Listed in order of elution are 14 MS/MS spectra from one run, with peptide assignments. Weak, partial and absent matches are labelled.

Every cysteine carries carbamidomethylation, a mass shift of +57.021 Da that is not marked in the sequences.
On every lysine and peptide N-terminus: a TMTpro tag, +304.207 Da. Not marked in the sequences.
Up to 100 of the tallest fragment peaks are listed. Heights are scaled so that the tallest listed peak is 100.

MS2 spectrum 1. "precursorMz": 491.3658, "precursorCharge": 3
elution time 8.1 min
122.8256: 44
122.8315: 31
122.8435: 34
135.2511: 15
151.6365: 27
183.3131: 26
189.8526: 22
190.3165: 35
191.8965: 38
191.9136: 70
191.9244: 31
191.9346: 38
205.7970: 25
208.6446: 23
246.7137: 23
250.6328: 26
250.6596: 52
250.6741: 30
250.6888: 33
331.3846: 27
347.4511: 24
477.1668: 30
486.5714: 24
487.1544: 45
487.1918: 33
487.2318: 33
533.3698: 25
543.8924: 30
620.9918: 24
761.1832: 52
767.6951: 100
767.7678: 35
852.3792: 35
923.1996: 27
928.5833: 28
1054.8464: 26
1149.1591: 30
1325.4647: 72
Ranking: no peptide assigned
Precursor neutral mass: 1471.076 Da

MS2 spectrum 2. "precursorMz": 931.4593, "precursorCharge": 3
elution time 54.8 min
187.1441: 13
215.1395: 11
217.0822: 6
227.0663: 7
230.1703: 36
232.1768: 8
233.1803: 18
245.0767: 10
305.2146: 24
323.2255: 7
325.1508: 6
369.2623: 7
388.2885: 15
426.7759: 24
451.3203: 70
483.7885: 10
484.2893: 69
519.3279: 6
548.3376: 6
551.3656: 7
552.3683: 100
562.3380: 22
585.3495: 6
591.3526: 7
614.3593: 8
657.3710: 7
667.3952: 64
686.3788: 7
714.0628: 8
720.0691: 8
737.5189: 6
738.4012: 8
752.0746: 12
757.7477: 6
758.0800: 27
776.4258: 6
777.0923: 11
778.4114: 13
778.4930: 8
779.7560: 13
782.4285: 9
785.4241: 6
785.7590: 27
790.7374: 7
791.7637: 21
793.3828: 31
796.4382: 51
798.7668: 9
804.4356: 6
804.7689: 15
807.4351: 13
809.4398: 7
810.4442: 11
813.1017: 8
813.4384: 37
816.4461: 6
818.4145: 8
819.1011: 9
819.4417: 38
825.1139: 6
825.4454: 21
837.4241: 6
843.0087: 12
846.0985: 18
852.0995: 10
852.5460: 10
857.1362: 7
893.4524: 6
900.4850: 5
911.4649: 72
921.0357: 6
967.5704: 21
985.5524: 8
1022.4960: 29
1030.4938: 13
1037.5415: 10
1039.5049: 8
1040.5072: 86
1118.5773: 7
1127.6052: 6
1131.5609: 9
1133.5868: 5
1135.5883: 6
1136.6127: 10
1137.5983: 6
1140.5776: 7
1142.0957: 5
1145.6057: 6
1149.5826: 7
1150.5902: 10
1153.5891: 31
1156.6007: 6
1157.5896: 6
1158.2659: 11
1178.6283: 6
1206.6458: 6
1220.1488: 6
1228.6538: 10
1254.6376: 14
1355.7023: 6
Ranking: unidentified
Precursor neutral mass: 2791.356 Da

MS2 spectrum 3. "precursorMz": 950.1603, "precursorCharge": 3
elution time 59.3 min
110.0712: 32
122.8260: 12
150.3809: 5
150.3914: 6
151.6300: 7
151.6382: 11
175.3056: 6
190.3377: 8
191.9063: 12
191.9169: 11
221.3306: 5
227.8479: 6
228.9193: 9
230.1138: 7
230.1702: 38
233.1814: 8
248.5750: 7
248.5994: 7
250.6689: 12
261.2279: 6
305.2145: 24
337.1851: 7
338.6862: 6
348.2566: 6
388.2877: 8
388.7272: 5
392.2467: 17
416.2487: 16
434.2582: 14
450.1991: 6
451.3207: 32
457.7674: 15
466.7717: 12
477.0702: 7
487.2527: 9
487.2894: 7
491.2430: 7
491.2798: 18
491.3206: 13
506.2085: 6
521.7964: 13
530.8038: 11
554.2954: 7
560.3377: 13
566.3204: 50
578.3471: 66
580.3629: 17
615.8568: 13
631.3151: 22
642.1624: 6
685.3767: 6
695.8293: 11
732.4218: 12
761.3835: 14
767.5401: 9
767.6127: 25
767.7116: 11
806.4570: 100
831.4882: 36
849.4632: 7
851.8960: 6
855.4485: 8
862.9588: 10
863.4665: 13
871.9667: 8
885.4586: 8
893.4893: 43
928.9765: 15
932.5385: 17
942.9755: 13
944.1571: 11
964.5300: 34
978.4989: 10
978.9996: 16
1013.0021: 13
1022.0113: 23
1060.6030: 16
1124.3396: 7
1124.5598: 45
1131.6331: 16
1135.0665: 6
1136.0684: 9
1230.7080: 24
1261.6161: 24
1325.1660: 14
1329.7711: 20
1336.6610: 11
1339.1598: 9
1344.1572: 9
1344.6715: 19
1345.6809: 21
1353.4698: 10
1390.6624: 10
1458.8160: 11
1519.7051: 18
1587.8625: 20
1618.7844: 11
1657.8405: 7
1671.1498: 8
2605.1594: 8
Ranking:
1. SVSPGVTQAVVEEHCASPEEK	99%
Precursor error: +0.7 ppm
Matched intensity: 56%
Bonds covered: 18 of 20
Precursor neutral mass: 2847.459 Da
Explained peaks: 110.0712 is imm(H); 230.1138 is internal-TQ; 305.2145 is cleaved tag; 392.2467 is b1; 451.3207 is y1; 491.3206 is b2; 554.2954 is internal-PGVTQA; 560.3377 is b3-18; 578.3471 is b3; 580.3629 is y2; 631.3151 is y8^2+; 695.8293 is y9^2+; 732.4218 is b5; 806.4570 is y4; 831.4882 is b6; 862.9588 is b14^2+; 863.4665 is b14^2+ 13C; 893.4893 is y5; 932.5385 is b7; 942.9755 is b15^2+; 944.1571 is prec-18^3+; 964.5300 is y6; 978.4989 is b16^2+; 978.9996 is b16^2+ 13C; 1013.0021 is b17-18^2+; 1022.0113 is b17^2+; 1060.6030 is b8; 1124.5598 is y7; 1131.6331 is b9; 1135.0665 is b19^2+; 1136.0684 is y18^2+; 1230.7080 is b10; 1261.6161 is y8; 1329.7711 is b11; 1390.6624 is y9; 1458.8160 is b12; 1519.7051 is y10; 1587.8625 is b13; 1618.7844 is y11

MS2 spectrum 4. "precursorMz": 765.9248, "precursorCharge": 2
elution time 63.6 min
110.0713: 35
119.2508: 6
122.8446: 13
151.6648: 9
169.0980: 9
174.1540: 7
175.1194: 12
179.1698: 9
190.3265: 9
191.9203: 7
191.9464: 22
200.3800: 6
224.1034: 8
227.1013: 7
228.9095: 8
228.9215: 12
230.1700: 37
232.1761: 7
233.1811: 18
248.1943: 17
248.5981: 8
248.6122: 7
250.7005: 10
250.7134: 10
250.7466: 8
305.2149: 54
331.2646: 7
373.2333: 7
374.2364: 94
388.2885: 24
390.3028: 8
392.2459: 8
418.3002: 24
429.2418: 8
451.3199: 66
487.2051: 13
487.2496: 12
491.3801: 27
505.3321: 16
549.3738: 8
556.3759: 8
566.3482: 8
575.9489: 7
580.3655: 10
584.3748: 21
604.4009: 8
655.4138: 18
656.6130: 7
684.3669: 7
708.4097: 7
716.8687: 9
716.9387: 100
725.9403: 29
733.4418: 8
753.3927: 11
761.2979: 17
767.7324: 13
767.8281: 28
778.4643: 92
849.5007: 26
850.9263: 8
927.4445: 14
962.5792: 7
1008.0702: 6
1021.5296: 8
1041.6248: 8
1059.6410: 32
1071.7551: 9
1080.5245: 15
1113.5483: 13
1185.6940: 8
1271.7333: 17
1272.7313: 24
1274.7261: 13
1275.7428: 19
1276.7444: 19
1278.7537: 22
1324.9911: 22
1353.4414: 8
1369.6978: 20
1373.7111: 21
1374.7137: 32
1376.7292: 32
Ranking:
1. S(+79.97)PLAPTEK	90%
Precursor error: -0.1 ppm
Matched intensity: 31%
Bonds covered: 6 of 7
Precursor neutral mass: 1529.835 Da
Explained peaks: 305.2149 is cleaved tag; 451.3199 is y1; 580.3655 is y2; 584.3748 is b3-98; 655.4138 is b4-98; 716.9387 is prec-98^2+; 753.3927 is b4; 778.4643 is y4; 849.5007 is y5; 962.5792 is y6; 1041.6248 is y7-18; 1059.6410 is y7; 1080.5245 is b7

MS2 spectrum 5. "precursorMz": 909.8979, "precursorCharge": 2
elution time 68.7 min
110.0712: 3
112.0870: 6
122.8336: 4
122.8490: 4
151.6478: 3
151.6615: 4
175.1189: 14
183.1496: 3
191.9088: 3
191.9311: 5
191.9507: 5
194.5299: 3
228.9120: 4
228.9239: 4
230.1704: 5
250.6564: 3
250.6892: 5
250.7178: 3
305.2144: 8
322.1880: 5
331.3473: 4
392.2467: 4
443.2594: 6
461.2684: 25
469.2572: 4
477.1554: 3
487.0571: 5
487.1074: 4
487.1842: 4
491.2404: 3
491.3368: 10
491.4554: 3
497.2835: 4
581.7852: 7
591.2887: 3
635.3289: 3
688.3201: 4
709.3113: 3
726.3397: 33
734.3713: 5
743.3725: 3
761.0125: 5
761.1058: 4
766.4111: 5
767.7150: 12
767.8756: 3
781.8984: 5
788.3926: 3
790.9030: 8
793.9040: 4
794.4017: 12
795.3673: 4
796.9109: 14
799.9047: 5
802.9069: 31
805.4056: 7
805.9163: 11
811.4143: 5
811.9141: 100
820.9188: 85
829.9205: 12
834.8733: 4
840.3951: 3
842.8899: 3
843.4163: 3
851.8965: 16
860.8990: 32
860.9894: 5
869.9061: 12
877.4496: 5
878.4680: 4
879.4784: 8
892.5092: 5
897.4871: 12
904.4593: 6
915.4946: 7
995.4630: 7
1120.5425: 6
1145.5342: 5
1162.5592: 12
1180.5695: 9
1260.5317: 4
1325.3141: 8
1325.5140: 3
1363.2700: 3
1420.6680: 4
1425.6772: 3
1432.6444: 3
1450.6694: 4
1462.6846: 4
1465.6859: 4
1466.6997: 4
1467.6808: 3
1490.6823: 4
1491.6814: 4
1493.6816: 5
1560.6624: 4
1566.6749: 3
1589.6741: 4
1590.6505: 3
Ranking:
1. SS(+79.97)PRNS(+79.97)PCFFR	70%
Precursor neutral mass: 1817.781 Da
Explained peaks: 112.0870 is imm(R-17); 175.1189 is y1; 305.2144 is cleaved tag; 322.1880 is y2; 392.2467 is b1; 461.2684 is b2-98; 469.2572 is y3; 581.7852 is y9-98^2+; 709.3113 is y5-17; 726.3397 is y5; 795.3673 is b4-17; 860.8990 is prec-98^2+; 995.4630 is b6-98; 1162.5592 is y9-98; 1260.5317 is y9

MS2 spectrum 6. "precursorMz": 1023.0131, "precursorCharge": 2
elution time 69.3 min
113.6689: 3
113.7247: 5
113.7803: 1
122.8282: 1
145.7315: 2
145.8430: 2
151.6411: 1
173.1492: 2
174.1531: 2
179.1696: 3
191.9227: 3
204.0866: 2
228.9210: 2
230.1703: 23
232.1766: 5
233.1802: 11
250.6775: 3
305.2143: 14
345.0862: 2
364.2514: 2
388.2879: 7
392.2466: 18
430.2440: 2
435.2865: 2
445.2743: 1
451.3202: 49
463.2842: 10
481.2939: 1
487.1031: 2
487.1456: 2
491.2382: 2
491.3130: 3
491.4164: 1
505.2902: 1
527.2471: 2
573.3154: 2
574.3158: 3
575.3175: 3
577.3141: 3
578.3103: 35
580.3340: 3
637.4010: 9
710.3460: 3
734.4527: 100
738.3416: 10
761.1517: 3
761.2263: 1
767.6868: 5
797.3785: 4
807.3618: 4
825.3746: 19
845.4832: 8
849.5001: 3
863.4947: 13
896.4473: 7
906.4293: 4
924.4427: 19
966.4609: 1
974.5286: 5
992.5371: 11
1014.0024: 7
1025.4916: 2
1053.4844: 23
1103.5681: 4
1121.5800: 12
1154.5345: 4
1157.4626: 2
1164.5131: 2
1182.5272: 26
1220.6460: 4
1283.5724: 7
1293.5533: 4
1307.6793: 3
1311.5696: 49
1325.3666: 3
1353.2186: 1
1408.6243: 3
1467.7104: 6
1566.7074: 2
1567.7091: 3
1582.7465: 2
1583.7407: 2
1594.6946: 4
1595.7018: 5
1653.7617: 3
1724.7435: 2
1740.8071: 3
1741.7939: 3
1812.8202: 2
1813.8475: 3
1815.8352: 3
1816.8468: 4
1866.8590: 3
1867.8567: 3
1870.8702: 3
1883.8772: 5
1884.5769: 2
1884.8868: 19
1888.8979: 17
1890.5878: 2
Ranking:
1. SADCSVEEEPWK	99%
Precursor error: +2.3 ppm
Matched intensity: 72%
Bonds covered: 11 of 11
Precursor neutral mass: 2044.012 Da
Explained peaks: 305.2143 is cleaved tag; 364.2514 is a1; 392.2466 is b1; 435.2865 is a2; 445.2743 is b2-18; 451.3202 is y1; 463.2842 is b2; 578.3103 is b3; 637.4010 is y2; 710.3460 is a4; 734.4527 is y3; 738.3416 is b4; 797.3785 is a5; 807.3618 is b5-18; 825.3746 is b5; 845.4832 is y4-18; 863.4947 is y4; 896.4473 is a6; 906.4293 is b6-18; 924.4427 is b6; 974.5286 is y5-18; 992.5371 is y5; 1014.0024 is prec-18^2+; 1025.4916 is a7; 1053.4844 is b7; 1103.5681 is y6-18; 1121.5800 is y6; 1154.5345 is a8; 1164.5131 is b8-18; 1182.5272 is b8; 1220.6460 is y7; 1283.5724 is a9; 1293.5533 is b9-18; 1307.6793 is y8; 1311.5696 is b9; 1408.6243 is b10; 1467.7104 is y9; 1566.7074 is a11; 1567.7091 is a11 13C; 1582.7465 is y10; 1583.7407 is y10 13C; 1594.6946 is b11; 1595.7018 is b11 13C; 1653.7617 is y11

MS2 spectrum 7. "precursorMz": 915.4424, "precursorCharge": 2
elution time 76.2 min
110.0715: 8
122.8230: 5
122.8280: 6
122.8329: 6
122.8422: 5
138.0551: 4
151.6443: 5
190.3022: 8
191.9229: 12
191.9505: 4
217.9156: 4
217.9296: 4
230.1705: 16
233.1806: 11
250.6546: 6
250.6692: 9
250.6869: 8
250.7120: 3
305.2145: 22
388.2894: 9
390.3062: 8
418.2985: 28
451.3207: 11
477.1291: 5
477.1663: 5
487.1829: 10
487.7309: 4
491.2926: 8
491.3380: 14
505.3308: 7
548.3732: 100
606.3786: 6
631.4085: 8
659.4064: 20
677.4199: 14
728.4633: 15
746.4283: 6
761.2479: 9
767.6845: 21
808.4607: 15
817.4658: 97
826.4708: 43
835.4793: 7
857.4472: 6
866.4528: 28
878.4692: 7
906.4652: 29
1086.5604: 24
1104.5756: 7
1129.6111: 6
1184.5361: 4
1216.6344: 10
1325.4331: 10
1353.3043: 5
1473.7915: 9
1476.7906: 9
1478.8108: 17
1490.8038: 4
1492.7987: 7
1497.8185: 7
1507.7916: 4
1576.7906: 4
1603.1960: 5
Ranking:
1. LSTAS(+79.97)CPT(+79.97)PK	99%
Precursor error: +0.5 ppm
Matched intensity: 37%
Bonds covered: 6 of 9
Precursor neutral mass: 1828.870 Da
Explained peaks: 305.2145 is cleaved tag; 390.3062 is a1; 418.2985 is b1; 451.3207 is y1; 505.3308 is b2; 548.3732 is y2; 606.3786 is b3; 631.4085 is y3-98; 659.4064 is b4-18; 677.4199 is b4; 728.4633 is y4-98; 866.4528 is prec-98^2+; 906.4652 is b6-98; 1184.5361 is b8-98

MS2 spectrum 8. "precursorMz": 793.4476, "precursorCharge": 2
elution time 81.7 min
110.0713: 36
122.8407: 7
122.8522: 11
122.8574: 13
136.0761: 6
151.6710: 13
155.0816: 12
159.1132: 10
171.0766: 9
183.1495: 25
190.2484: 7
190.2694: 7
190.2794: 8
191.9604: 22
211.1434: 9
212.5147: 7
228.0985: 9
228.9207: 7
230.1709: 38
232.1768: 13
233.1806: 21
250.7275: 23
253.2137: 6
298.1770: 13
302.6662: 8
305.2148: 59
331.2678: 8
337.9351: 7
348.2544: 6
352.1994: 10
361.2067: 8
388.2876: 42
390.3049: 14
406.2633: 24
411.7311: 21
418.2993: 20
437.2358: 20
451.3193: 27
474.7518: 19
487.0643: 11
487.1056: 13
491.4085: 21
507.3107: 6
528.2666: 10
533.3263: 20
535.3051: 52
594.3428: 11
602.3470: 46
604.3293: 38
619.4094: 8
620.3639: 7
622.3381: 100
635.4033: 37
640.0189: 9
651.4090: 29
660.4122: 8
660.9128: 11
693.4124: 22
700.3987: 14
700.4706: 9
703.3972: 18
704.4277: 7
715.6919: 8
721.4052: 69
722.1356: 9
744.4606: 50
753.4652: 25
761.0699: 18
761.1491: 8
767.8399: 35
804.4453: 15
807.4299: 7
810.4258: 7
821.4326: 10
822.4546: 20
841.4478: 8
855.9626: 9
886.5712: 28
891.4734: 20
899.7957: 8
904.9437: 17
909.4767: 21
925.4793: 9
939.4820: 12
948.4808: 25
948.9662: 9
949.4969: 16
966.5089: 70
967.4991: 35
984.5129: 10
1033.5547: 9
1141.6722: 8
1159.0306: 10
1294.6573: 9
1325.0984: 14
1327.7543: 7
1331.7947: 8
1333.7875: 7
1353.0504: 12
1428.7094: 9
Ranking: no reliable match
Precursor neutral mass: 1584.881 Da

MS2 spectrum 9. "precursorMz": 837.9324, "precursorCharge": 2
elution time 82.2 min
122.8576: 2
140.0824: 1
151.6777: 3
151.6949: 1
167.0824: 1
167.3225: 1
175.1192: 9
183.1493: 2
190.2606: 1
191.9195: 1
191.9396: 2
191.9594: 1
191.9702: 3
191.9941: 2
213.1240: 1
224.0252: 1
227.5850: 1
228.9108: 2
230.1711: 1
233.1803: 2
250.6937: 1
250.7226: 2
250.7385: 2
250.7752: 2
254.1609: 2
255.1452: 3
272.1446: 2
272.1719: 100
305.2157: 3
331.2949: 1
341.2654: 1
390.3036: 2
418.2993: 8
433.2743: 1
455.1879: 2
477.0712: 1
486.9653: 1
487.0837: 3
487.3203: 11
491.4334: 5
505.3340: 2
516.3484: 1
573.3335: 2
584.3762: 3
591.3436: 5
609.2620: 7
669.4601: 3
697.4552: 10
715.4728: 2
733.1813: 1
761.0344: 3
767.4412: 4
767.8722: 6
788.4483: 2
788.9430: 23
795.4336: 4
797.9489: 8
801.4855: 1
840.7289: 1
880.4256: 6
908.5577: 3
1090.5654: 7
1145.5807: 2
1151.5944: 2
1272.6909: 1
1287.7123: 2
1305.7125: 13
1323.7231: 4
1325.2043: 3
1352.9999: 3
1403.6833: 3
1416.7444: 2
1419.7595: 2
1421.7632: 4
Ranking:
1. LS(+79.97)PLPGGPGAGDPR	90%
Precursor error: +2.4 ppm
Matched intensity: 64%
Bonds covered: 5 of 13
Precursor neutral mass: 1673.850 Da
Explained peaks: 175.1192 is y1; 254.1609 is y2-18; 255.1452 is y2-17; 272.1719 is y2; 305.2157 is cleaved tag; 390.3036 is a1; 418.2993 is b1; 487.3203 is b2-98; 584.3762 is b3-98; 697.4552 is b4-98; 767.4412 is a4; 788.9430 is prec-98^2+; 795.4336 is b4; 880.4256 is y10; 908.5577 is b7-98; 1090.5654 is y12; 1305.7125 is b12-98; 1403.6833 is b12

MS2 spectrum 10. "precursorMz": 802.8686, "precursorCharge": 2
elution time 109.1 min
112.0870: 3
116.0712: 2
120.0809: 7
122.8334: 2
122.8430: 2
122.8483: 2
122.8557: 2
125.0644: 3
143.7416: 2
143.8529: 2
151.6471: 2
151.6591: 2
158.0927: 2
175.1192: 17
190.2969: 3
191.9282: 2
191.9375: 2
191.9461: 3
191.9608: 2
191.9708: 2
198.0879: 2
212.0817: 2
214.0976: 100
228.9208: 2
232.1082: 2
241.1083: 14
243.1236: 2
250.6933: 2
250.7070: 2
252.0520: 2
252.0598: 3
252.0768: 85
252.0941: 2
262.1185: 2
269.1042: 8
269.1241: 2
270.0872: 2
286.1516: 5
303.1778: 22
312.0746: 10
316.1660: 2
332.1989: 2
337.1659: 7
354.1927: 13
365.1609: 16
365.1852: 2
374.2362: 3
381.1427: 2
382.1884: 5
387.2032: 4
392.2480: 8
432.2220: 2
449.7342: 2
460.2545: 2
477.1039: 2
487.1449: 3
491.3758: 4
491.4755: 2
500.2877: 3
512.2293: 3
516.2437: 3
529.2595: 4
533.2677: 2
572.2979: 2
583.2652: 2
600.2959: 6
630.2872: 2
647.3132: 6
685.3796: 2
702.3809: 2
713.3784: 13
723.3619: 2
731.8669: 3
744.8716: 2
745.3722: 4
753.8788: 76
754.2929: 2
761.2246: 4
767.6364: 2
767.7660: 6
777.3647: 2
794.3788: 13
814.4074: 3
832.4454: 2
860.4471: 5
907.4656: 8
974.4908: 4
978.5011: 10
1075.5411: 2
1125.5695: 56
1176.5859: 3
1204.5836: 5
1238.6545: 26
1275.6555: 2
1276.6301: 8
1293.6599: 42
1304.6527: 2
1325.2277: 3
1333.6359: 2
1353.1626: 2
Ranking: none found
Precursor neutral mass: 1603.723 Da

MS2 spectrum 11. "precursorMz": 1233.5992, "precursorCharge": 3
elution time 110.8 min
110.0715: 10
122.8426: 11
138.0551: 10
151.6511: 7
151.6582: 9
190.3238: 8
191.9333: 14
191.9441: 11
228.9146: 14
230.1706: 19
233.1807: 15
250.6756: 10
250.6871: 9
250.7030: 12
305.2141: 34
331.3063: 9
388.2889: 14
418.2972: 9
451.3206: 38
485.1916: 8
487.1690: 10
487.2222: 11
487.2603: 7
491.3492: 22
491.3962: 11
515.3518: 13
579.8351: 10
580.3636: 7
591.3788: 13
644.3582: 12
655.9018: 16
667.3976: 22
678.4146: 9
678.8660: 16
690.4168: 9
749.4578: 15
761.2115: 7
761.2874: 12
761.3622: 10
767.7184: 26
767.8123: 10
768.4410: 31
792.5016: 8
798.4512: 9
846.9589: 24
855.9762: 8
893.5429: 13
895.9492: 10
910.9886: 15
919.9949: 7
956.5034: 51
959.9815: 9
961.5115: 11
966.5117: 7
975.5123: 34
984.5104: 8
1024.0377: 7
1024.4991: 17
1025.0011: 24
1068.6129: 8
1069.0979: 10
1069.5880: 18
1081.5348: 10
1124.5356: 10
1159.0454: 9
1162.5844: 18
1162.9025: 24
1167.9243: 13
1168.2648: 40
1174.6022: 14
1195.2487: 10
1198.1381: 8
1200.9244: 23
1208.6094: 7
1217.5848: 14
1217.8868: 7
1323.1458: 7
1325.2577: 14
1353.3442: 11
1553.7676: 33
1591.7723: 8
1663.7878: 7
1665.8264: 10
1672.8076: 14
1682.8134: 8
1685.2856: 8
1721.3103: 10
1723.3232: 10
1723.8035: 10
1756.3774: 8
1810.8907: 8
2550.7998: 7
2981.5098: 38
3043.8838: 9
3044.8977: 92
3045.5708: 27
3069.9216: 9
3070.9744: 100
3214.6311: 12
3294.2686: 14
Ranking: no confident match
Precursor neutral mass: 3697.776 Da

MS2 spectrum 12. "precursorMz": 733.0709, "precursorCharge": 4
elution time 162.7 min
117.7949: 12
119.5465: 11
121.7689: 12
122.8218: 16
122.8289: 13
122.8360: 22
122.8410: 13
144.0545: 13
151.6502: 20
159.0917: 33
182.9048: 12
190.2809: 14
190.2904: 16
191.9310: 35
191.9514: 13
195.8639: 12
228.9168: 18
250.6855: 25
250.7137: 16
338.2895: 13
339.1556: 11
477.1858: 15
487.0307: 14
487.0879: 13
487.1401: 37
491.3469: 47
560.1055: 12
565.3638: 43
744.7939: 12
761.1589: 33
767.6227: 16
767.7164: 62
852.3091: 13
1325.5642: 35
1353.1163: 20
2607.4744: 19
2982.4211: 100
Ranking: not identified
Precursor neutral mass: 2928.254 Da

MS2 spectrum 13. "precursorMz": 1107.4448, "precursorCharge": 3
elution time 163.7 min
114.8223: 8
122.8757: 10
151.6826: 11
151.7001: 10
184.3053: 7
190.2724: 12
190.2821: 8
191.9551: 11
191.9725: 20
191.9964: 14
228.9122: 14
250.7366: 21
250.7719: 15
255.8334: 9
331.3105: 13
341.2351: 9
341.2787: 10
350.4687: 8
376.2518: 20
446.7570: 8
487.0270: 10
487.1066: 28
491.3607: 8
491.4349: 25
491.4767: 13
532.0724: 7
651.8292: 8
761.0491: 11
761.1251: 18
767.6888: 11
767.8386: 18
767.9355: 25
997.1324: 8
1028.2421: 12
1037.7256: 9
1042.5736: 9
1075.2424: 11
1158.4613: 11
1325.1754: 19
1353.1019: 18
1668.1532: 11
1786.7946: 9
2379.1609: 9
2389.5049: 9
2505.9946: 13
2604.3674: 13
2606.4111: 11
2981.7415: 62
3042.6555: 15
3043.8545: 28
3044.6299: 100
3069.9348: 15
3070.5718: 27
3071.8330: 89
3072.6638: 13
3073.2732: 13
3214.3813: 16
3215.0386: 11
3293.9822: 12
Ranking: not identified
Precursor neutral mass: 3319.313 Da

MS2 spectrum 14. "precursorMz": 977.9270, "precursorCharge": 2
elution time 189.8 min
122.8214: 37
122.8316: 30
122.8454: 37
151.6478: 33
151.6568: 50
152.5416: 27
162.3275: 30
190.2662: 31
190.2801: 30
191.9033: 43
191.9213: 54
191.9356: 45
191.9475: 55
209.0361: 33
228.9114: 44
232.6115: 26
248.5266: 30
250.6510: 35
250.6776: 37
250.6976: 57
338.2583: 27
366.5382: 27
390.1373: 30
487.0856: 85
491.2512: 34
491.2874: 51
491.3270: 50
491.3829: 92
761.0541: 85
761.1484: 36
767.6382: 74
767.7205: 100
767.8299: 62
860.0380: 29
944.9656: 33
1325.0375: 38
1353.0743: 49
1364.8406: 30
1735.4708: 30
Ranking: unidentified
Precursor neutral mass: 1953.839 Da

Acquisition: Species: Mus musculus. The sample: material: whole brain; time: postnatal day 21; extract: phosphopeptide immunoaffinity enrichment. The digest was prepared with trypsin. The spectra come from Orbitrap Fusion, and fragmentation was by HCD.